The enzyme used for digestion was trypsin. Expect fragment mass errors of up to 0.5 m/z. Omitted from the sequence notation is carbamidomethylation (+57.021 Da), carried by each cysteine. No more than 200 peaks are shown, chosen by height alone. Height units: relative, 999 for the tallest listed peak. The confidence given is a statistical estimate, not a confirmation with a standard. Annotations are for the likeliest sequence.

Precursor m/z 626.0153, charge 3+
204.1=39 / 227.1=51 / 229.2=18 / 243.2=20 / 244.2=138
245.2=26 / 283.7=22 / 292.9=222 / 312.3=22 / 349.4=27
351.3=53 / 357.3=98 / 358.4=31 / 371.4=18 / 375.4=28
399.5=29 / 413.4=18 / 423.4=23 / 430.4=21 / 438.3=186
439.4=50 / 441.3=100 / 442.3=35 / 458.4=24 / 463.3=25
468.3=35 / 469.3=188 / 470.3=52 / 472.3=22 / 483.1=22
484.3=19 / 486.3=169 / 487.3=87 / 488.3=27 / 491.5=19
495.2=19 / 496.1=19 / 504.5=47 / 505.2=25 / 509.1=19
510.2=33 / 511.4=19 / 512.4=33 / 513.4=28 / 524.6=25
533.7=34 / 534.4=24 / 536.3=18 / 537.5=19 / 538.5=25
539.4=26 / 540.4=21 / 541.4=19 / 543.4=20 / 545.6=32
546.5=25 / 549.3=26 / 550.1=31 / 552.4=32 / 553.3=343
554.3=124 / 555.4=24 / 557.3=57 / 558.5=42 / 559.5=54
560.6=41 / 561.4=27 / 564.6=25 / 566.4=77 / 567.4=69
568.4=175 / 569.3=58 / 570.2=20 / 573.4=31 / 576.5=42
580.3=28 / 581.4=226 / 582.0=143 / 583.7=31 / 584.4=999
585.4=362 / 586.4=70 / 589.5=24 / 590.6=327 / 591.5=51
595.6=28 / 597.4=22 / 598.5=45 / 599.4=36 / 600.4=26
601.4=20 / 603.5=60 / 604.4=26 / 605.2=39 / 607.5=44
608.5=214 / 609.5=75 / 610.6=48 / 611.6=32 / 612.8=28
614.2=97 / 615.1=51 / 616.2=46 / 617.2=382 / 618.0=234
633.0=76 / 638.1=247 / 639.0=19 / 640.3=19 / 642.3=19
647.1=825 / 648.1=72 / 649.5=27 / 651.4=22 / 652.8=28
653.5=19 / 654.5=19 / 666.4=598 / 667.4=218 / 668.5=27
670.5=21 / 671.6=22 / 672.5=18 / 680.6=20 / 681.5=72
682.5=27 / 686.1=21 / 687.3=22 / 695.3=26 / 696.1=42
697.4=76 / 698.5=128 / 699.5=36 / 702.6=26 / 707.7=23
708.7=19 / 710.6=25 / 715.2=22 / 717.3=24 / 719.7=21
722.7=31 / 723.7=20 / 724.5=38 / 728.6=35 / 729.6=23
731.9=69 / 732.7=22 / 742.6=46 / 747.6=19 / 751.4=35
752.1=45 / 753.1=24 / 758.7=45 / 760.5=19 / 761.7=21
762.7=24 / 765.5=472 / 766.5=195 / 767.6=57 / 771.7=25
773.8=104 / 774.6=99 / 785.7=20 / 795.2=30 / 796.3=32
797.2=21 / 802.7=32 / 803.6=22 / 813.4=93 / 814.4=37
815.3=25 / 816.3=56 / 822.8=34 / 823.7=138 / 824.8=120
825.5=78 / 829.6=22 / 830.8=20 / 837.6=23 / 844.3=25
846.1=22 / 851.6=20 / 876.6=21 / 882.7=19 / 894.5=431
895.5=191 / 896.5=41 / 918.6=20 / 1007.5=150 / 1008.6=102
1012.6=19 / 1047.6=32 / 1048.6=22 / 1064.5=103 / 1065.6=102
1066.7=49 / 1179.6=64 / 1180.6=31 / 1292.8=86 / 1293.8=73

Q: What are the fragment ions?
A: 244.2 (y5^2) | 584.4 (y6) | 292.9 (y6^2) | 697.4 (y7) | 894.5 (b7) | 1179.6 (b10) | 590.6 (b10^2) | 1292.8 (b11) | 647.1 (b11^2) | 469.3 (y5-H2O) | 357.3 (b3-H2O) | 581.4 (b10-H2O^2) | 638.1 (b11-H2O^2) | 358.4 (b3-H2O iso1) | 470.3 (y5-H2O iso1) | 585.4 (y6 iso1) | 895.5 (b7 iso1) | 1180.6 (b10 iso1) | 1293.8 (b11 iso1)

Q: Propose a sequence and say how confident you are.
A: {"NLFYDKLATLLPGGTPR": "98%"}